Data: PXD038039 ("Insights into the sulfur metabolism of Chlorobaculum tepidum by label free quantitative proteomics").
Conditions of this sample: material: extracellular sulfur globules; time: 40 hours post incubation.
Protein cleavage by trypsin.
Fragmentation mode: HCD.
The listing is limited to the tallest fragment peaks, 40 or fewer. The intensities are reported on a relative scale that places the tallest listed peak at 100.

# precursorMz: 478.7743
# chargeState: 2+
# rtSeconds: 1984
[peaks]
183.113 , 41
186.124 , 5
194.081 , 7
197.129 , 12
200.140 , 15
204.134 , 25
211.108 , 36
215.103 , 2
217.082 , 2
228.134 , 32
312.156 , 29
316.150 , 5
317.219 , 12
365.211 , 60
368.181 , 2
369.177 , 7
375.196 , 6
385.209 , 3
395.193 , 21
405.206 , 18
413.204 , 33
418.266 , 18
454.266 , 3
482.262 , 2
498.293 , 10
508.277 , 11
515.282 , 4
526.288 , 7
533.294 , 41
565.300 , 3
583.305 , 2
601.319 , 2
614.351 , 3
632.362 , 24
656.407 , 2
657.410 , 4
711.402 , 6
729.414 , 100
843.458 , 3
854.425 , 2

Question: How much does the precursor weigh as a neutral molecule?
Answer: (m/z − 1.00728) × 2 = 955.534 Da.

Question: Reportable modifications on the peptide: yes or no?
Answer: Nope.

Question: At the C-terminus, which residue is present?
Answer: Lysine, i.e. K.

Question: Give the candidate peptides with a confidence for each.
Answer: LNPVDTIGK
P(correct): 0.99

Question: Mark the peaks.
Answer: {"204.134": "y(2)", "317.219": "y(3)", "418.266": "y(4)", "533.294": "y(5)", "632.362": "y(6)", "729.414": "y(7)", "365.211": "y(7)++", "843.458": "y(8)", "228.134": "b(2)", "186.124": "y(2)-H2O", "515.282": "y(5)-H2O", "614.351": "y(6)-H2O", "711.402": "y(7)-H2O", "211.108": "b(2)-NH3", "200.140": "a(2)", "197.129": "internal-PV", "215.103": "internal-VD", "217.082": "internal-DT", "312.156": "internal-PVD", "316.150": "internal-VDT", "413.204": "internal-PVDT", "526.288": "internal-PVDTI", "583.305": "internal-PVDTIG"}